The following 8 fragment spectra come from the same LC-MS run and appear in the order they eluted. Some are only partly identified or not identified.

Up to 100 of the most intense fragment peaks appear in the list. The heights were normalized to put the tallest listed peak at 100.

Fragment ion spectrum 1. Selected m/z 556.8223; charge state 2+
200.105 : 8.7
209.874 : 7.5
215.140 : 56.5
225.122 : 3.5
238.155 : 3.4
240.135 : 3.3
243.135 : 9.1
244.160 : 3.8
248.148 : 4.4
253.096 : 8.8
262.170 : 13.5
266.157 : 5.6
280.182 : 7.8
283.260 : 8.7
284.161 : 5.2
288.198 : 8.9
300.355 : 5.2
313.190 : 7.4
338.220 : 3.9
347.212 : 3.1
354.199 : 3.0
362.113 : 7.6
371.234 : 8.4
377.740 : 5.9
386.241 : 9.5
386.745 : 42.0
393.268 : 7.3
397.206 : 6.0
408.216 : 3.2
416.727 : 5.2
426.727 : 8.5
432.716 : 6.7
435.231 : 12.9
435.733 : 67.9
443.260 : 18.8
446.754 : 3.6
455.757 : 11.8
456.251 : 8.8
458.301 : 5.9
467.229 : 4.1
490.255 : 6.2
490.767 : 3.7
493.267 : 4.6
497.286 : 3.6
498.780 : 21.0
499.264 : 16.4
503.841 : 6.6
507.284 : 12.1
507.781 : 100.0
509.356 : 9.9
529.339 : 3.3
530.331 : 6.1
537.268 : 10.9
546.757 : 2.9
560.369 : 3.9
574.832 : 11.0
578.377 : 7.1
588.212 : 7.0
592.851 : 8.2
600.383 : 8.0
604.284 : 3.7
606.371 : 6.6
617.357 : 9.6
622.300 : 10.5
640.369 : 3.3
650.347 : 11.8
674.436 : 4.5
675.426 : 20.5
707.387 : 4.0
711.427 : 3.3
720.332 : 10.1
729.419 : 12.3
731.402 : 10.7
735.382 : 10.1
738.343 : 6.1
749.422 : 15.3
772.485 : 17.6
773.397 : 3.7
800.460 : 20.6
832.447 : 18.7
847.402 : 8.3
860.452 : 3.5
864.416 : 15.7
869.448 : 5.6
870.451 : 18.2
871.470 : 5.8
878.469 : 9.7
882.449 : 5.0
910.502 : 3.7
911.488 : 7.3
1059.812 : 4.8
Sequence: LAQAEAAGLHK[Label:2H(4)]
Certainty: 85%
Matched peaks:
y2: 288.198
b3: 313.190
y9-H2O²⁺: 455.757
y9-NH3²⁺: 456.251
y4: 458.301
y5: 529.339
y6: 600.383
y7: 729.419
y8: 800.460
y9-H2O: 910.502
y9-NH3: 911.488

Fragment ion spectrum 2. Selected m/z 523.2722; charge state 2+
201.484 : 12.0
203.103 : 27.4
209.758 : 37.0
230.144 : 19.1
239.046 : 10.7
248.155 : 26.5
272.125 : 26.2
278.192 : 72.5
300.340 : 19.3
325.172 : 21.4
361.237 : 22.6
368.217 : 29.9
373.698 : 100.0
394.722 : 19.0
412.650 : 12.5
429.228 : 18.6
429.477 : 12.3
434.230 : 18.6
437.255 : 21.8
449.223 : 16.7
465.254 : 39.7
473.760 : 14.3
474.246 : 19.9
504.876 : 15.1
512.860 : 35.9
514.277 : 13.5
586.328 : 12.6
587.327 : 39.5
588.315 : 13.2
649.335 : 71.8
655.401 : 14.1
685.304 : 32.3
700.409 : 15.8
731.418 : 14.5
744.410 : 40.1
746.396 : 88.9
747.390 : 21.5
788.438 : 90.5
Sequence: DK[Label:2H(4)]LPET[Phospho]PR[Label:13C(6)]
Certainty: 98%
Matched peaks:
b2-H2O: 230.144
b2: 248.155
y2: 278.192
b3: 361.237
b5: 587.327
y5: 685.304
y6-H3PO4: 700.409

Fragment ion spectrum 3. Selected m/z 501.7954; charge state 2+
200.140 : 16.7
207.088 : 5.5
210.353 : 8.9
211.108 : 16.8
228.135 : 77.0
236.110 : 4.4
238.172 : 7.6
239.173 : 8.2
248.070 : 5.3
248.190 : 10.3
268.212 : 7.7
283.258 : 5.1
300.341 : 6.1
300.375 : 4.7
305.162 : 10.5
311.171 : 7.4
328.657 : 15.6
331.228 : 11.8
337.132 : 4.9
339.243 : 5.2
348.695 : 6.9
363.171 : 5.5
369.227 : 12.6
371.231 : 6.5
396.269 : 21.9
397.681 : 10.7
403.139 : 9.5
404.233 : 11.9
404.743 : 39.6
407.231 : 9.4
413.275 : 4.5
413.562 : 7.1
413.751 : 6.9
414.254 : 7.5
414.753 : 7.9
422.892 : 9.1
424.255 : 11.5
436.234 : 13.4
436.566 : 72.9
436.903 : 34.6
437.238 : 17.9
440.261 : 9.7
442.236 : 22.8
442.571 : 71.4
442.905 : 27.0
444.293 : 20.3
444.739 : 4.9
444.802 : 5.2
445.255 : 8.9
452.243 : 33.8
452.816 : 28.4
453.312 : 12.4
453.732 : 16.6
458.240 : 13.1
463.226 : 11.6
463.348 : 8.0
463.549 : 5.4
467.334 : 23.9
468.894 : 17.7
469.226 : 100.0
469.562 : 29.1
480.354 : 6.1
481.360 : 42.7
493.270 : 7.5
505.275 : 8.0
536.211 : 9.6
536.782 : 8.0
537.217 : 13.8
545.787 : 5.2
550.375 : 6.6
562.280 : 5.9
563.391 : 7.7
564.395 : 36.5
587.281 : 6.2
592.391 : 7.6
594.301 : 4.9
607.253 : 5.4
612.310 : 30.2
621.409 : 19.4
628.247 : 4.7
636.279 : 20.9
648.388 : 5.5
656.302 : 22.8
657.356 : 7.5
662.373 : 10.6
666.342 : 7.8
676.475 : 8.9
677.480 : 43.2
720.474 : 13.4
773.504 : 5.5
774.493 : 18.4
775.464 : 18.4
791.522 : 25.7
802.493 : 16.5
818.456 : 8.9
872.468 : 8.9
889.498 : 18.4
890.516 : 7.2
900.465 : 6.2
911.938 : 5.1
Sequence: LNIT[Phospho]PTK[Label:2H(4)]K[Label:2H(4)]
Certainty: 99%
Matched peaks:
a2: 200.140
b2-NH3: 211.108
b2: 228.135
y2: 283.258
internal-PTK[Label:2H(4)]: 331.228
y6-H3PO4²⁺: 339.243
y7-H3PO4²⁺: 396.269
b4-H3PO4: 424.255
y7²⁺: 445.255
y4-H2O: 463.348
y4: 481.360
y5-H3PO4: 564.395
y5: 662.373
y6-H3PO4: 677.480
y6: 775.464
y7-H3PO4: 791.522
y7-NH3: 872.468
y7: 889.498

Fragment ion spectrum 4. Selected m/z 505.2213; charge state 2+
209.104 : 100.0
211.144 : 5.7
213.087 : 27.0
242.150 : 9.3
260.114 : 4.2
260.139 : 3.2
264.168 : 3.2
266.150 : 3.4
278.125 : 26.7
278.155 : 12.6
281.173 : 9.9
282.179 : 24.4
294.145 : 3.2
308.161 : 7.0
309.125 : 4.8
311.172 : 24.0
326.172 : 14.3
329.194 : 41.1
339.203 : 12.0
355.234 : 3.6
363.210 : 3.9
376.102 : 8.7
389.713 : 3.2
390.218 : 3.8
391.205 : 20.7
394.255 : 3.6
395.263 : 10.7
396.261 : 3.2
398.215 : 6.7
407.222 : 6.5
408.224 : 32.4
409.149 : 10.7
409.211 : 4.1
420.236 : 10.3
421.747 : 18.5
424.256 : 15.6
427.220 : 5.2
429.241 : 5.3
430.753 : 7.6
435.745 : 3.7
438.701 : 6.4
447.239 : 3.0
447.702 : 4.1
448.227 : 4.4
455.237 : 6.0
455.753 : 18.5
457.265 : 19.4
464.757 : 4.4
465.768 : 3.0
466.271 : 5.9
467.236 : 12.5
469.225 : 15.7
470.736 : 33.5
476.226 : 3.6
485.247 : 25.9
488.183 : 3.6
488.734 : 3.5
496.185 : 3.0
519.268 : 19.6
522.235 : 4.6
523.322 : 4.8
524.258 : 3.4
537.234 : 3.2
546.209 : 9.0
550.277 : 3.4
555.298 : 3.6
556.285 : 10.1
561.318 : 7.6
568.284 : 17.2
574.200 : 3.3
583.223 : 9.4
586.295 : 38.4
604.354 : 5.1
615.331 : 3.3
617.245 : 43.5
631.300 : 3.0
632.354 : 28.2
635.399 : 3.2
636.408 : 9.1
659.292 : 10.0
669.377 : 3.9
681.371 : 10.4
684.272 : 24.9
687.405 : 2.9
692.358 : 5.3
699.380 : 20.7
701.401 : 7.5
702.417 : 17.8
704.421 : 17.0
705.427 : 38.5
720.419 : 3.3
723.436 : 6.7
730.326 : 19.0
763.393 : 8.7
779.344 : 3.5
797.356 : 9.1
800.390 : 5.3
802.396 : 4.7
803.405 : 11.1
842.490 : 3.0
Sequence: DPLTSS[Phospho]PGR
Certainty: 95%
Matched peaks:
b2: 213.087
b3-H2O: 308.161
b3: 326.172
y3: 329.194
y4-H3PO4: 398.215
b4-H2O: 409.211
b4: 427.220
y8-H2O²⁺: 438.701
y5-H3PO4: 485.247
y5: 583.223
y6-H3PO4: 586.295
y6: 684.272
y7-H3PO4: 699.380
y7-H2O: 779.344
y7: 797.356

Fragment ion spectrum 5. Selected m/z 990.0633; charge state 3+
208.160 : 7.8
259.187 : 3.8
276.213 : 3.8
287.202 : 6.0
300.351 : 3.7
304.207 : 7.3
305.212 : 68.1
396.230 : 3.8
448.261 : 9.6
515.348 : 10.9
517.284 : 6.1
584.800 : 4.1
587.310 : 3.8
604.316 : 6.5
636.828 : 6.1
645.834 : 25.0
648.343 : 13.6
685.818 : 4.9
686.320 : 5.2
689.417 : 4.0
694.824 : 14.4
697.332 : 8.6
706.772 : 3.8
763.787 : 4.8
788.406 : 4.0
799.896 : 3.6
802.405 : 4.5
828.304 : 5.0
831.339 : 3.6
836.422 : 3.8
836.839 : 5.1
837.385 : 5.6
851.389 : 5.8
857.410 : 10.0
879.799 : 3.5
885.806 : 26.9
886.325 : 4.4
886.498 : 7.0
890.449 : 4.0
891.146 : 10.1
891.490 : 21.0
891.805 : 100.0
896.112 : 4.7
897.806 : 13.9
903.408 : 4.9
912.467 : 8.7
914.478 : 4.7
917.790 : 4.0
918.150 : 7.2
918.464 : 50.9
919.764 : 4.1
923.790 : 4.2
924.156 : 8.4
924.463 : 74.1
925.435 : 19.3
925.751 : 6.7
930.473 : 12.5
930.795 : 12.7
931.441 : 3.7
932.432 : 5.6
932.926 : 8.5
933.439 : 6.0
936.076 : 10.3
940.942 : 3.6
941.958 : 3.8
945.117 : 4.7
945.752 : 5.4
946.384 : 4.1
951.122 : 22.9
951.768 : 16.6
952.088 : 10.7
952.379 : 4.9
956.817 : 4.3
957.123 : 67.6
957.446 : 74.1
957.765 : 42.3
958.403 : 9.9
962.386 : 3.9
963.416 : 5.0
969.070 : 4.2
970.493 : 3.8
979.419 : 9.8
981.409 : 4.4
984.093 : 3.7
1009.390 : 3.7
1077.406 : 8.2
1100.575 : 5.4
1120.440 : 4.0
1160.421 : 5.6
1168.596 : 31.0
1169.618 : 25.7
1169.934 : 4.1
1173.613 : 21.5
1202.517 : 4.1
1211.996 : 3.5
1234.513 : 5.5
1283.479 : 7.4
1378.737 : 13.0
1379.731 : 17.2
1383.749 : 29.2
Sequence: GR[Label:13C(6)]LDS[Phospho]SEMDHS[Phospho]ENEDYTM[Oxidation]SSPLPGK[Label:2H(4)]
Certainty: 60%
Close rivals: GR[Label:13C(6)]LDSS[Phospho]EMDHS[Phospho]ENEDYTM[Oxidation]SSPLPGK[Label:2H(4)] [40%]
Positional isomers that this scan does not fully resolve.
Matched peaks under the best match:
y2: 208.160
y3-H2O: 287.202
y3: 305.212
b4: 448.261
y5: 515.348
b5-H3PO4: 517.284
b6-H3PO4: 604.316
y7: 689.417
b12-H3PO4²⁺: 706.772
b13-H3PO4²⁺: 763.787
b14-H3PO4²⁺: 828.304
b7: 831.339
y16²⁺: 946.384
b8: 962.386
b9-H3PO4: 979.419
b9: 1077.406
y10: 1100.575
b11-H3PO4: 1283.479

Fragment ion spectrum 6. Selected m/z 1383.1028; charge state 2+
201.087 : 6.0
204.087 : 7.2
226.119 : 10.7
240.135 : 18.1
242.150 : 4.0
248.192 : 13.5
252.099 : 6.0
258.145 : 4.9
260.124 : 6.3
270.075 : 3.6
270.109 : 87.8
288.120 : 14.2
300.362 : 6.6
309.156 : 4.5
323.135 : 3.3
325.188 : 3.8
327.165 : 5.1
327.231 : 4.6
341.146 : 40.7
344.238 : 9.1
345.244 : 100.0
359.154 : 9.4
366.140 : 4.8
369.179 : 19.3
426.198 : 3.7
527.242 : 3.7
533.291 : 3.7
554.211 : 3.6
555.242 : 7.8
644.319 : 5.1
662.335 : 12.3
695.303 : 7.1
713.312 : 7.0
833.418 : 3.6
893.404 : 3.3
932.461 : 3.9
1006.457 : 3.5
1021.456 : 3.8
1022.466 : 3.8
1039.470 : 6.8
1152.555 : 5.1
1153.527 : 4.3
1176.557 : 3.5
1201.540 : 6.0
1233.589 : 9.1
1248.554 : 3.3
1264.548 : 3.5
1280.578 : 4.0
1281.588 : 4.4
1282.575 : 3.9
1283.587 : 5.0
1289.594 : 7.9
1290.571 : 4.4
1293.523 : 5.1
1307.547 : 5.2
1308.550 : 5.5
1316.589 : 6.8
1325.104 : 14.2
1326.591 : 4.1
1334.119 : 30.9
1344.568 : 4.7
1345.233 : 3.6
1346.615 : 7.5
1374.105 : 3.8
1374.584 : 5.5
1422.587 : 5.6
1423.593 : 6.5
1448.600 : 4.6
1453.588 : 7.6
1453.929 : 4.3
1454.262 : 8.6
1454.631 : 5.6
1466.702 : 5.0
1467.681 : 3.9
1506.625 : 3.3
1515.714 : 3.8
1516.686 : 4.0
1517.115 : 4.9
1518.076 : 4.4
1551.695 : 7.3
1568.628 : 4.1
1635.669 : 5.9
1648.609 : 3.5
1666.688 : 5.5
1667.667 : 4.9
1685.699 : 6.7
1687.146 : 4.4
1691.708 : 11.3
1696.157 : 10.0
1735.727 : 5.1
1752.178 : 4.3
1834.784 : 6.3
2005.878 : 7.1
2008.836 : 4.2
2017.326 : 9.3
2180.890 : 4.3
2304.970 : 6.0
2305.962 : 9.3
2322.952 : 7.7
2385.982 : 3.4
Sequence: EK[Label:2H(4)]DVADGNVSDFDNEEEEQS[Phospho]VPPK[Label:2H(4)]
Certainty: 45%
Close rivals: EK[Label:2H(4)]DVADGNVS[Phospho]DFDNEEEEQSVPPK[Label:2H(4)] [10%]
Positional isomers that this scan does not fully resolve.
Matched peaks under the best match:
y2: 248.192
y3-H2O: 327.231
y3: 345.244
b6-H2O: 644.319
b6: 662.335
b9: 932.461
b12-NH3: 1264.548
b12: 1281.588
precursor-H3PO4²⁺: 1334.119
precursor-H2O²⁺: 1374.105
precursor-NH3²⁺: 1374.584
y18-H3PO4: 2005.878
b18-H2O: 2008.836
b21-H3PO4: 2322.952

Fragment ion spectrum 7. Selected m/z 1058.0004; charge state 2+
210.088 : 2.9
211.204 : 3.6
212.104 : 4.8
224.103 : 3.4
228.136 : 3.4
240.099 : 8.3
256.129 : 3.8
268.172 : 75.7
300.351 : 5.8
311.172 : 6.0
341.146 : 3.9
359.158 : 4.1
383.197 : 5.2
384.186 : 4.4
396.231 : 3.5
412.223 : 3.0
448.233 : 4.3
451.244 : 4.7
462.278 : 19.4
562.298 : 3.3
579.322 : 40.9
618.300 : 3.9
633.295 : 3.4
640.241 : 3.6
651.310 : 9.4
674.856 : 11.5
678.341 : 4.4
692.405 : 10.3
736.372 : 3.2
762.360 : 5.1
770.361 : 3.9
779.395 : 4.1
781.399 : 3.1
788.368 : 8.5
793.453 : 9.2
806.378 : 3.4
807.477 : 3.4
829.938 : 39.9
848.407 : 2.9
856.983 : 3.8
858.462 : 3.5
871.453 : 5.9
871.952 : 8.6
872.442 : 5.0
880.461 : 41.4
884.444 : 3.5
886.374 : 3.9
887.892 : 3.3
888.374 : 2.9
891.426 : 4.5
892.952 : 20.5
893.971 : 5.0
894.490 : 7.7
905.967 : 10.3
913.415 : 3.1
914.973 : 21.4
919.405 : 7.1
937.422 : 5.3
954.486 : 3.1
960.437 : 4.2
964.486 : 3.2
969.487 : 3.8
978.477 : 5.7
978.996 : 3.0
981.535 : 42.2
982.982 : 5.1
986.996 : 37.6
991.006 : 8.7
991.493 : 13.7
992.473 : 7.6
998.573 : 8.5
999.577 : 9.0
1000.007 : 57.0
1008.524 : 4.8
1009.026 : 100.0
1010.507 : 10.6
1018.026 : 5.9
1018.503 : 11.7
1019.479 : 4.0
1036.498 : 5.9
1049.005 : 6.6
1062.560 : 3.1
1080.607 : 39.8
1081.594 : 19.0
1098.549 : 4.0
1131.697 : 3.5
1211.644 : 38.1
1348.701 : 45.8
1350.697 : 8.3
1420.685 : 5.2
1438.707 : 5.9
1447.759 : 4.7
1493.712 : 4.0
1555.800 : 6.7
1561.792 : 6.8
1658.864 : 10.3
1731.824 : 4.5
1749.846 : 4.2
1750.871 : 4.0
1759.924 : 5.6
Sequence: S[Phospho]TSTPNVHMVSTTLPVDSR[Label:13C(6)]
Certainty: 55%
Close rivals: STS[Phospho]TPNVHMVSTTLPVDSR[Label:13C(6)] [40%]; STST[Phospho]PNVHMVSTTLPVDSR[Label:13C(6)] [5%]
Positional isomers that this scan does not fully resolve.
Matched peaks under the best match:
internal-PN: 212.104
y2: 268.172
internal-PNV: 311.172
b4-H3PO4: 359.158
y3: 383.197
internal-TPNV: 412.223
internal-PNVH: 448.233
y5-NH3: 562.298
y5: 579.322
y12²⁺: 674.856
internal-PNVHMV: 678.341
y6: 692.405
y7: 793.453
b8-H3PO4: 806.378
y15²⁺: 829.938
y16-H2O²⁺: 871.453
y16-NH3²⁺: 871.952
y16²⁺: 880.461
y8: 894.490
y17-H2O²⁺: 914.973
b9-H3PO4: 937.422
y9: 981.535
b10-H3PO4: 1036.498
precursor-H2O²⁺: 1049.005
y10: 1080.607
y11: 1211.644
y12: 1348.701
b14-H3PO4: 1438.707
y13: 1447.759
y15: 1658.864
b17-H3PO4: 1749.846
y16: 1759.924

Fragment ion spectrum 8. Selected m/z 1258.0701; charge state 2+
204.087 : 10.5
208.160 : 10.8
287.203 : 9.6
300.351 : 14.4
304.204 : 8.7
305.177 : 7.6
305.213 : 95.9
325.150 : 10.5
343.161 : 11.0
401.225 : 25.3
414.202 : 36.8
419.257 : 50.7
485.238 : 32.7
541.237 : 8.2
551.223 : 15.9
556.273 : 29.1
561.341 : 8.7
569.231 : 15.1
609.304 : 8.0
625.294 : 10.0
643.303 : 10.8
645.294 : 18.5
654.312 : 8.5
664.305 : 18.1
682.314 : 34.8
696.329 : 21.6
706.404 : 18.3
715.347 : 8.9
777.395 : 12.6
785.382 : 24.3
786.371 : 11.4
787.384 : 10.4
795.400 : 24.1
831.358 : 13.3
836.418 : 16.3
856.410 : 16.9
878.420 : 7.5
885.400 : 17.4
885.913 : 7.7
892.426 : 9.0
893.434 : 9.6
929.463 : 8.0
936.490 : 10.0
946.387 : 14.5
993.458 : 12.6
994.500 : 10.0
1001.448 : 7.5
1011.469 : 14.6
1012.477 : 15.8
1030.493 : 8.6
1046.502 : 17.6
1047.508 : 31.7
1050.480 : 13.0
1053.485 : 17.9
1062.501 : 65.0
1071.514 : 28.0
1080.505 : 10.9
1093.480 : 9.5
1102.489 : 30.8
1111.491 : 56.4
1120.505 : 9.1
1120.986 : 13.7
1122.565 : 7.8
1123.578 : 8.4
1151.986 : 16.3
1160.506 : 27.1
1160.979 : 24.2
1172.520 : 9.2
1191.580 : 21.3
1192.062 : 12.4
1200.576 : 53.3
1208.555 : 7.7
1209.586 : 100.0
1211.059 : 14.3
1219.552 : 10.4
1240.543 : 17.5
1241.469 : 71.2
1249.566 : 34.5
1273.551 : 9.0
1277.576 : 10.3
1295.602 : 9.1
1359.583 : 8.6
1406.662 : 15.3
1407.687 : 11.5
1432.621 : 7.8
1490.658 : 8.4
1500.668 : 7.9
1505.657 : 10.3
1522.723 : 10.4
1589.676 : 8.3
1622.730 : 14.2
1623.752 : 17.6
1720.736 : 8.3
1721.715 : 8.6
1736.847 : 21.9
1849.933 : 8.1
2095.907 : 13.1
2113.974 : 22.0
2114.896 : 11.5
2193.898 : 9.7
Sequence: ESQSHLLTDS[Phospho]QSWTESSINPGK[Label:2H(4)]
Certainty: 55%
Close rivals: ESQSHLLTDSQS[Phospho]WTESSINPGK[Label:2H(4)] [40%]
Positional isomers that this scan does not fully resolve.
Matched peaks under the best match:
y2: 208.160
y3-H2O: 287.203
y3: 305.213
y4: 419.257
a5: 541.237
b5-H2O: 551.223
b5: 569.231
b6-H2O: 664.305
b6: 682.314
y7: 706.404
b7-H2O: 777.395
b7: 795.400
b8-H2O: 878.420
y9: 936.490
b9-H2O: 993.458
b9: 1011.469
b9 M+1: 1012.477
b10-H3PO4: 1080.505
y10: 1122.565
y10 M+1: 1123.578
y11-H2O: 1191.580
b11-H3PO4: 1208.555
y11: 1209.586
precursor-NH3²⁺: 1249.566
b12-H3PO4: 1295.602
y13-H3PO4: 1406.662
y15-H3PO4: 1622.730
y15: 1720.736
b19-NH3: 2193.898

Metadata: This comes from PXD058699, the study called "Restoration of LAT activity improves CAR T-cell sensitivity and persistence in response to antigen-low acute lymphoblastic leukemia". This one is from Homo sapiens. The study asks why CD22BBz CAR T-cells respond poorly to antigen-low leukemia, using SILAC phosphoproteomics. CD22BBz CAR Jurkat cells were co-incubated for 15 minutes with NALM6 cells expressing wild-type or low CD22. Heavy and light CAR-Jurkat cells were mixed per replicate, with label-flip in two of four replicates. SDS/TCEP lysis, SP3 digestion with Lys-C/trypsin, TiO2 then Fe-NTA phosphopeptide enrichment, high-pH C18 fractionation into 12 concatenated fractions; SILAC (light/medium/heavy) analysed on Q Exactive HF-X. Sample details: strain: Jurkat (CD22BBz CAR clone) co-incubated with NALM6; material: cells; time: 15 min co-incubation; extract: phosphopeptides (TiO2 and Fe-NTA enrichment); fraction: high pH fraction 6. The protease used was trypsin. Tandem mass spectra were obtained on Q Exactive HF-X by means of HCD fragmentation.